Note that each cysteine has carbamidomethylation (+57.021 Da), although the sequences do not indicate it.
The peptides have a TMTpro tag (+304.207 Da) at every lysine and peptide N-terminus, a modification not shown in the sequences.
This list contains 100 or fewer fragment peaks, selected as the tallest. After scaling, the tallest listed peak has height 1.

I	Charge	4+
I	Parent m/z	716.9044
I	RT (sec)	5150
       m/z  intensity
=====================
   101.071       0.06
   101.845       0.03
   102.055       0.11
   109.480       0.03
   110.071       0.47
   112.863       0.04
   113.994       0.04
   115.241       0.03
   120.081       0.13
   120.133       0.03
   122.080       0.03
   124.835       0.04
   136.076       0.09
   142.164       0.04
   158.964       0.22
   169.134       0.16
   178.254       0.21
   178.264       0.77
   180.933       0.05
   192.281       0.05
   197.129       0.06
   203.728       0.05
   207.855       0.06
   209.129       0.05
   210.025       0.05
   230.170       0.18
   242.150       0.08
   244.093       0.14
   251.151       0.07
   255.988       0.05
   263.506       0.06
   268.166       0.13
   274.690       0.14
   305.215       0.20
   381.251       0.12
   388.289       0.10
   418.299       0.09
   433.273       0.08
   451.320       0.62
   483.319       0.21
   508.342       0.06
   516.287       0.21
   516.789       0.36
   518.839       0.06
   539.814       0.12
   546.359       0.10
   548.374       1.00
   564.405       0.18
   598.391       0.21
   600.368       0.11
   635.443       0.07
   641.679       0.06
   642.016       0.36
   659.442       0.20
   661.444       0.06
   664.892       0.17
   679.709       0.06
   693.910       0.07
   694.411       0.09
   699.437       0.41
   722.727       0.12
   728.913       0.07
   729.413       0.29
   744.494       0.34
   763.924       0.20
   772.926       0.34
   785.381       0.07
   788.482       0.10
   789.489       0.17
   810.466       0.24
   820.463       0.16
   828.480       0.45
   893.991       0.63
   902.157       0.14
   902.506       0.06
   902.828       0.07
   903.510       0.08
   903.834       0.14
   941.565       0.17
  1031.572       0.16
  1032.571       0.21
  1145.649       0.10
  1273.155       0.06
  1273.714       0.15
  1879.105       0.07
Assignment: LKN(+0.98)AYEESLEHLETFK
Probability: 99%
Chemical formula: C112[13C]21H209N23[15N]6O39 | Calculated monoisotopic mass: 2863.5789 Da | Intensity explained: 45% | Precursor neutral mass: 2863.588 Da
Fragment ions:
| m/z | ion |
|---|---|
| 102.055 | imm(E) |
| 110.071 | imm(H) |
| 120.081 | imm(F) |
| 136.076 | imm(Y) |
| 251.151 | int(HL) |
| 305.215 | whole tag |
| 418.299 | b(1) |
| 451.320 | y(1) |
| 483.319 | b(3)^2+ |
| 518.839 | b(4)^2+ |
| 539.814 | y(6)^2+ |
| 598.391 | y(2) |
| 600.368 | b(5)^2+ |
| 642.016 | b(11)^3+ |
| 664.892 | b(6)^2+ |
| 679.709 | b(12)^3+ |
| 699.437 | y(3) |
| 722.727 | b(13)^3+ |
| 729.413 | b(7)^2+ |
| 763.924 | b(8)-18^2+ |
| 772.926 | b(8)^2+ |
| 810.466 | y(4)-18 |
| 820.463 | b(9)-18^2+ |
| 828.480 | y(4) |
| 893.991 | b(10)^2+ |
| 941.565 | y(5) |

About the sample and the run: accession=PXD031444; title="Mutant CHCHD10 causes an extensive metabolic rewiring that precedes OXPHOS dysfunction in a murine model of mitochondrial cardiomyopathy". The analysed material came from Mus musculus. Sample details: material: heart. The enzyme used for digestion was trypsin. Measured on Orbitrap Fusion Lumos (HCD).